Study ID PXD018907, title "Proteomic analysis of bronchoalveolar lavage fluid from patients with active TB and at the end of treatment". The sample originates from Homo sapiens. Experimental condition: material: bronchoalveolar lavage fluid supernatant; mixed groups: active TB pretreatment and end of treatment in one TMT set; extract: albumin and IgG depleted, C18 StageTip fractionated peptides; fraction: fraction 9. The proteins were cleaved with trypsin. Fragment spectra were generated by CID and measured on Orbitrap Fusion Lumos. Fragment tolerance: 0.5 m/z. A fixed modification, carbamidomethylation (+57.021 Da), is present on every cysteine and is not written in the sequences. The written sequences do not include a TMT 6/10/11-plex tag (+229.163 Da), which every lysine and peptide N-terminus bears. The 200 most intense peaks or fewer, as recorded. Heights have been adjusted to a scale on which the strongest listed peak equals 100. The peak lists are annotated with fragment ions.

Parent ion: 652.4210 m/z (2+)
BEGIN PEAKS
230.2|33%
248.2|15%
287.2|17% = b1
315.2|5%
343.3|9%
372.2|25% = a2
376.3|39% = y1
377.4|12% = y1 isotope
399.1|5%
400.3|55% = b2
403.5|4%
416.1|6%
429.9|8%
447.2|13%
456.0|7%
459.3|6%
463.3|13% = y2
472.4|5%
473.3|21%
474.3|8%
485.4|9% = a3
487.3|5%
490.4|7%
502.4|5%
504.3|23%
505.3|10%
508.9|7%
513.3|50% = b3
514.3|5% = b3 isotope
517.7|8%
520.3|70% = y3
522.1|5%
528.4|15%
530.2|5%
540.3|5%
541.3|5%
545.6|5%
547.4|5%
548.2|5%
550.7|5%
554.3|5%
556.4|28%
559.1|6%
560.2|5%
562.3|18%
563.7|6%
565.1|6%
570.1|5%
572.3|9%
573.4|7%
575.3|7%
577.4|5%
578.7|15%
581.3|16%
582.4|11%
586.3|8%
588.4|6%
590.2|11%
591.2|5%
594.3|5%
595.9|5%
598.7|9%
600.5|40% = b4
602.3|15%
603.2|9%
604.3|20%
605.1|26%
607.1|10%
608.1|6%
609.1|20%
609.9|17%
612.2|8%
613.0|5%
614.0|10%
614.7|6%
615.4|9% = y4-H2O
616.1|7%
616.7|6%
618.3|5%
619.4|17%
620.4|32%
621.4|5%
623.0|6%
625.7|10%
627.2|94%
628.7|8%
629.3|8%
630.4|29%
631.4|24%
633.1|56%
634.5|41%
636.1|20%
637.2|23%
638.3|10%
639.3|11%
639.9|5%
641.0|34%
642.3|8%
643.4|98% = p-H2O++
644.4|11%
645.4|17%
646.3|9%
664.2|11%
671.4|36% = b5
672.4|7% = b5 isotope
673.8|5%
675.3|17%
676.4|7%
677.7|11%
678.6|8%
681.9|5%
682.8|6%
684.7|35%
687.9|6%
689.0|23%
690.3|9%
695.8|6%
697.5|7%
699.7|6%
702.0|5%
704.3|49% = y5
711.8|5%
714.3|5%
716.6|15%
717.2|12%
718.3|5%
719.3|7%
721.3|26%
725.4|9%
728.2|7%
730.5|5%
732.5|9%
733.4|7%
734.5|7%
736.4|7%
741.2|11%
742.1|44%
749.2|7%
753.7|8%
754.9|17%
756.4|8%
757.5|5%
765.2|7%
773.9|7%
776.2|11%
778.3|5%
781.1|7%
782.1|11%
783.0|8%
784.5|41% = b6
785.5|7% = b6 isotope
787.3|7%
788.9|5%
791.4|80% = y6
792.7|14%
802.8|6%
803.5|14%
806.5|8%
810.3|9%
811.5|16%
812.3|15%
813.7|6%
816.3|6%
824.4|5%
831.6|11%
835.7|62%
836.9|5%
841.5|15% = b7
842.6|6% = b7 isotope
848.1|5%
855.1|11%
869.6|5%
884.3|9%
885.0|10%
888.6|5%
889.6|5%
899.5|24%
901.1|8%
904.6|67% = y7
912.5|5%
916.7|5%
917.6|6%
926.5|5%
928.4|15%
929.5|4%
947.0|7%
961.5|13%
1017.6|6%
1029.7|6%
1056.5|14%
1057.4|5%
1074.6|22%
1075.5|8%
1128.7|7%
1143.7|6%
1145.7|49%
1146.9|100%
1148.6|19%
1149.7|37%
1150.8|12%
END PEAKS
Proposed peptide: GILSALGSK
Estimated probability: 0.99
Modified residues: only the fixed ones | Molecular formula: C53[13C]8H108N12[15N]2O16 | Monoisotopic mass: 1302.8277 Da | Mass error: -0.2 ppm | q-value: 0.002 | From protein: Glutathione reductase, mitochondrial (GSR, P00390) | Protein positions: 248-256 | Species: Homo sapiens | Observed mass: 1302.827 Da